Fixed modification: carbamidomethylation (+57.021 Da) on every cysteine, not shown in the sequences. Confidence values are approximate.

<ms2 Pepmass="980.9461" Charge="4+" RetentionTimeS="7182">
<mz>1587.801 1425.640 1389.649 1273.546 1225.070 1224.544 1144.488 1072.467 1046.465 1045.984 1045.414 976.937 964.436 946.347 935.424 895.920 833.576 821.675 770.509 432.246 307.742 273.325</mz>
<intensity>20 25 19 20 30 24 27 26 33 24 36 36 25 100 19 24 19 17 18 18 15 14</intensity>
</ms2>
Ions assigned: b8 (946.347), b9 (1045.414), b10 (1144.488), y9 (1072.467), y17^2 (964.436), y18^2 (1045.984), y16^2 (895.920), y21^2 (1224.544), b11 (1273.546), y8 (935.424), y4 (432.246)
Rank 1: RDDNNESDVVESLDEIYHTGTFAQIHEMQDLGDK [90%]
Elemental formula: C164H250N46O64S; Calculated monoisotopic mass: 3919.7443 Da; Precursor mass error: +2.8 ppm; Bonds covered: 11 of 33; Protein match: Lon protease homolog, mitochondrial (Lonp1, Q8CGK3)

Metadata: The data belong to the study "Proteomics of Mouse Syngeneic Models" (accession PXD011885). The sample was prepared from Mus musculus. The digestion used trypsin. Recorded with HCD fragmentation (instrument: Q Exactive).